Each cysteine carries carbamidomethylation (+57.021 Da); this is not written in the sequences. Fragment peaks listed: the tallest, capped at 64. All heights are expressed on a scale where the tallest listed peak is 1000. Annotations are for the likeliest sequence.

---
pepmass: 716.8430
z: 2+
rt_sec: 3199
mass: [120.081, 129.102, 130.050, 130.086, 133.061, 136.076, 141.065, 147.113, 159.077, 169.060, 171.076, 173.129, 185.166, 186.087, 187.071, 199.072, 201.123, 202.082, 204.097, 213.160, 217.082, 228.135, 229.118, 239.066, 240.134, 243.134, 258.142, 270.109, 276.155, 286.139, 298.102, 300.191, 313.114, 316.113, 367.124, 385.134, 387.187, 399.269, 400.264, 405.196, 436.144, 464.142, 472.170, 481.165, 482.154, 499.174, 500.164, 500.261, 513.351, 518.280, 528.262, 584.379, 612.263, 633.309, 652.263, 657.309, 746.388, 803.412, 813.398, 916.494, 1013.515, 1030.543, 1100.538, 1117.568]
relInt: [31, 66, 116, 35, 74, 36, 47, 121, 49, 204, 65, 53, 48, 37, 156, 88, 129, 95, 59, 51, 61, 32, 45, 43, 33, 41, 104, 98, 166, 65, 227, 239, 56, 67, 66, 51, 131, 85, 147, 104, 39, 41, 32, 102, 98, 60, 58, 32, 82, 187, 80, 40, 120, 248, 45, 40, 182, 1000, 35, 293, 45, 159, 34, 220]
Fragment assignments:
y1 +K	147.113
y2 +E	276.155
y3 +E	405.196
y4 +L	518.280
y5 +D	633.309
y6 +L	746.388
y7 +G	803.412
y8 +L	916.494
y9 +N	1030.543
y10 +S	1117.568
b2 +EG	187.071
b3 +E	316.113
y1-H2O	129.102
y1-NH3	130.086
y2-H2O	258.142
y3-H2O	387.187
y9-NH3	1013.515
y10-NH3	1100.538
b2-H2O	169.060
b3-H2O	298.102
b4-H2O	385.134
b5-H2O	499.174
b5-NH3	500.164
b6-H2O	612.263
a2	159.077
int ES-H2O	199.072
int LD-CO	201.123
int SN	202.082
int ES	217.082
int NL	228.135
int LD	229.118
int LE	243.134
int GLD	286.139
Putative peptide: EGESNLGLDLEEK (confident)
Formula: C59H97N15O26
Calculated monoisotopic mass: 1431.6729 Da
Intensity explained: 69%
Bond coverage: 11 of 12
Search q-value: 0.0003
Protein: Small integral membrane protein 24 (SMIM24, O75264)
Position in protein: 105-117

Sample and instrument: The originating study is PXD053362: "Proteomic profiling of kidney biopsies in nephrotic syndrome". The biological material was derived from Homo sapiens. Recorded for this sample: material: laser-microdissected kidney biopsy tissue (FFPE); clinical group: idiopathic nephrotic syndrome. The digestion used trypsin. The mass spectrometer used was Orbitrap Exploris 480, with HCD as the fragmentation method.